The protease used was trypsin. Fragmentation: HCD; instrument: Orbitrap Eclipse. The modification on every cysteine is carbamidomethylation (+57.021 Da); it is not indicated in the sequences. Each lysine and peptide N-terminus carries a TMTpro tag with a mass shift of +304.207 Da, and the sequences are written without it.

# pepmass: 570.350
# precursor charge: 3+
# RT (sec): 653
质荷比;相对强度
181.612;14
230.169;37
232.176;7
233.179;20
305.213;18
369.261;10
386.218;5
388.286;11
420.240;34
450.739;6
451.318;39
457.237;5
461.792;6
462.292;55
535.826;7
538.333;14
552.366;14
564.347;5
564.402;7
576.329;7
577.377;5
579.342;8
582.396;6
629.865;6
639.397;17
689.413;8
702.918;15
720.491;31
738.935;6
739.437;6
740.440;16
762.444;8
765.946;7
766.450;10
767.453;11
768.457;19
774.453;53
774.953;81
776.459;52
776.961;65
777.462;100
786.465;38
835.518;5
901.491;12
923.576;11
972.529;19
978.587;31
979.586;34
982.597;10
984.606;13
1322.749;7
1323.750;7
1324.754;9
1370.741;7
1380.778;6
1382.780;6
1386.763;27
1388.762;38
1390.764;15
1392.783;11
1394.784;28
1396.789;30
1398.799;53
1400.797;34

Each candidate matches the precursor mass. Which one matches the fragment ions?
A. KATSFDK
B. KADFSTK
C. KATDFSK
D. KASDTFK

The answer is KADFSTK, option B.

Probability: 0.99
Matched peaks: b3++ at 462.292, y1 at 451.318, y4 at 786.465, y6 at 972.529, y4-H2O at 768.457, intact tag at 305.213, y3 at 639.397, y2 at 552.366, y5 at 901.491, b3 at 923.576, b1++ at 369.261, b5++ at 579.342, b4++ at 535.826, b6++ at 629.865, prec-H2O+++ at 564.347